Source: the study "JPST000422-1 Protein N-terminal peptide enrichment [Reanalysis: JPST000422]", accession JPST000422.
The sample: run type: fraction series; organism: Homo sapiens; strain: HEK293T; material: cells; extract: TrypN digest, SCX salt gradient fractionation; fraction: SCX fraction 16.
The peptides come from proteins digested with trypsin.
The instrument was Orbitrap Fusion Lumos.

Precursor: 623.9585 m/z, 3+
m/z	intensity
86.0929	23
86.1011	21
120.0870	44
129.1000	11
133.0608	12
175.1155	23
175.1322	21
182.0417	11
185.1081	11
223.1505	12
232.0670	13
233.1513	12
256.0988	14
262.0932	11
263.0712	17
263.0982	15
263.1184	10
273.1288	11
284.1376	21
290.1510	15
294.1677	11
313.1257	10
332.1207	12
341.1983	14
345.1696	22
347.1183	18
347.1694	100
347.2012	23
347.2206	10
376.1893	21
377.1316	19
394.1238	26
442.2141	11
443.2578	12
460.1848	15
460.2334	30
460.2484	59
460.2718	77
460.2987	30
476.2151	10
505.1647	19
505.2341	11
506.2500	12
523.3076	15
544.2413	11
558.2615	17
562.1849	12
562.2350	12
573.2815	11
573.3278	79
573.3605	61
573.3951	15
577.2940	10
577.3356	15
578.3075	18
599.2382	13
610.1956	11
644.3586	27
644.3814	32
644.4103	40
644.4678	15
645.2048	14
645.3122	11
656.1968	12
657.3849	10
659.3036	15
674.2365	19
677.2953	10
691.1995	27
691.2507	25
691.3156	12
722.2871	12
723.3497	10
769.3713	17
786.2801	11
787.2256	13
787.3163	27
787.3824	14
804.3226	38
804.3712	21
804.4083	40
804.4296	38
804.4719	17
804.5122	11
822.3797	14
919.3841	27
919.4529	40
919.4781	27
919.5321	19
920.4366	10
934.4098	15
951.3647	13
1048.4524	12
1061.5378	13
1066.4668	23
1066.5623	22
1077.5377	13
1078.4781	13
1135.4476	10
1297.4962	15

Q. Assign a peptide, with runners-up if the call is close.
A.
* DM[Oxidation]NQGELFDC[Carbamidomethyl]ALLGDR: almost certain, 99%

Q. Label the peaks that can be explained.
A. [(175.1155, "y1+"), (263.0712, "b2+"), (273.1288, "y2-NH3+"), (290.1510, "y2+"), (347.1694, "y3+"), (376.1893, "LFD internal"), (460.1848, "DC[Carbamidomethyl]AL internal"), (460.2334, "y8++"), (460.2484, "y4+"), (505.1647, "b4+"), (505.2341, "ELFD internal"), (562.1849, "b5+"), (573.3278, "y5+"), (644.3814, "y6+"), (674.2365, "b6-NH3+"), (691.2507, "b6+"), (786.2801, "b7-H2O+"), (787.3163, "b7-NH3+"), (787.3824, "y7-NH3+"), (804.3226, "b7+"), (804.3712, "y14++"), (804.4083, "y7+"), (919.4529, "y8+"), (951.3647, "b8+"), (1048.4524, "y9-H2O+"), (1066.4668, "y9+"), (1297.4962, "b11+")]

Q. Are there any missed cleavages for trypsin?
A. No, none.

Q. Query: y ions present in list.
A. y1, y2, y3, y4, y5, y6, y7, y8, y9 and y14.

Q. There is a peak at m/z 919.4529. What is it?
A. What appears at m/z 919.4529 is y8+, namely the last 8 residues (DCALLGDR), charge 1+.

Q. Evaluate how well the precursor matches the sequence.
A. Error +26.9 ppm vs. calculated m/z 623.9417.